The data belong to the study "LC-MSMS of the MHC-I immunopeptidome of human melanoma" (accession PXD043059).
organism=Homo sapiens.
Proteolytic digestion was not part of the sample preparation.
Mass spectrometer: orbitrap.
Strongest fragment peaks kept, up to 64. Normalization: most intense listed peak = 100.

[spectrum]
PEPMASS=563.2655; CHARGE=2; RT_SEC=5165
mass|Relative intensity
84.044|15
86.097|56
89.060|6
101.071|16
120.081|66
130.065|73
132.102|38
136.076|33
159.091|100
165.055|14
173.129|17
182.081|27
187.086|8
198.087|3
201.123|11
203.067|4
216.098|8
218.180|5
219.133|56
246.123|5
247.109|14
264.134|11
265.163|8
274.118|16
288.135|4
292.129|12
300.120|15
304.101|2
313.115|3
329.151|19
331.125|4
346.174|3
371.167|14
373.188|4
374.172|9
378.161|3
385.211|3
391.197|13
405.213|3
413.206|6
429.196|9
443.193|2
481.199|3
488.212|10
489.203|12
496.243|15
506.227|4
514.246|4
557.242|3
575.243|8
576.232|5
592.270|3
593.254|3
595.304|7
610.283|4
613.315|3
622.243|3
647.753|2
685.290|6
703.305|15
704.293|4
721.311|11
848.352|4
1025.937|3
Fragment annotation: 84.044: imm Q-NH3, 86.097: imm L/I, 101.071: a1, 132.102: y1, 136.076: imm Y, 159.091: imm W, 198.087: internal SQ-H2O, 201.123: y2-H2O, 203.067: internal DS, 216.098: internal SQ, 219.133: y2, 264.134: a2, 274.118: b2-H2O, 292.129: b2, 313.115: internal DSQ-H2O, 331.125: internal DSQ, 373.188: b3-H2O, 374.172: b3-NH3, 391.197: b3, 405.213: y3, 488.212: b4-H2O, 489.203: b4-NH3, 506.227: b4, 575.243: b5-H2O, 576.232: b5-NH3, 593.254: b5, 703.305: b6-H2O, 704.293: b6-NH3, 721.311: b6
Best hit: QYVDSQWSL, almost certain, 99%
PTMs: none
Chemical formula: C51H72N12O17
Theoretical neutral mass: 1124.5138 Da
Explained intensity: 56%
Precursor neutral mass: 1124.516 Da